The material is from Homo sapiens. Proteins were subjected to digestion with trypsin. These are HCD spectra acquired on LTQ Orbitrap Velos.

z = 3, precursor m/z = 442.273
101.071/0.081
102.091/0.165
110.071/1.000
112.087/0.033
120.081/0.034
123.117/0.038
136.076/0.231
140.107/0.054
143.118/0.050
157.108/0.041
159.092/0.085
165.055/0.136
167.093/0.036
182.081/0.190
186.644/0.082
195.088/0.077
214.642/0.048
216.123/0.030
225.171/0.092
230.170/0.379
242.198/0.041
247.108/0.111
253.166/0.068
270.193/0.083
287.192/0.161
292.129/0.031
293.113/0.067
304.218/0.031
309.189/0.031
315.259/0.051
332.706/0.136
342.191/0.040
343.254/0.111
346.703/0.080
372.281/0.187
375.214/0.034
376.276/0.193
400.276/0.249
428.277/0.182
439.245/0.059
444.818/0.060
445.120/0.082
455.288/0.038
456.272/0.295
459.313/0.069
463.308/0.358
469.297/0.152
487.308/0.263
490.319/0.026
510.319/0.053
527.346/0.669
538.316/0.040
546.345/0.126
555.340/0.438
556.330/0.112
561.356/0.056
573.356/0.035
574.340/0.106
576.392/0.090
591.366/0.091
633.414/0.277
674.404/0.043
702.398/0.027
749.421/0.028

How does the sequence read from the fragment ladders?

The 3+ precursor at m/z 442.273 corresponds to a neutral mass of 1323.797 Da.

For the y series, read from the C-terminus and start from water plus a proton (19.018):
y1 376.276: +357.258 = K(+229.16)
y2 463.308: +87.032 = S
y3 576.392: +113.084 = L/I
y4 633.414: +57.022 = G
Whole peptide (MH+) minus the last y ion: 691.39 = residues left unassigned

From the N-terminus, the b series, with one proton (1.007) as its origin:
b2 270.193: +269.186 = possibly L/I + R
b3 456.272: +186.079 = W
b4 555.340: +99.068 = V
b6 749.421: +194.081 = possibly G + H
Delta mass, final b ion to full peptide (MH+ minus water): 557.37 = residues left unassigned

Joining the ladders at b 555.340 and y 633.414: 137.06 = H

That gives (269.186 Da)WVHGLSK[TMT6plex]; these steps do not settle the rest. Leu and Ile weigh the same, so both are written L.

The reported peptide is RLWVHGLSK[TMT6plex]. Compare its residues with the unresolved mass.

The gap of 269.186 is RL, calculated 269.185.
The peptide's calculated mass is 1323.798 Da.

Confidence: confident
What each peak is: 110.07 -> imm(H), 112.09 -> imm(R-NH3), 159.09 -> imm(W), 167.09 -> internal HG-CO, 195.09 -> internal HG, 230.17 -> tag ion, 242.20 -> a2, 253.17 -> b2-NH3, 270.19 -> b2, 346.70 -> b5²⁺, 375.21 -> b6²⁺, 376.28 -> y1, 428.28 -> a3, 439.25 -> b3-NH3, 456.27 -> b3, 463.31 -> y2, 527.35 -> a4, 538.32 -> b4-NH3, 555.34 -> b4, 576.39 -> y3, 633.41 -> y4, 749.42 -> b6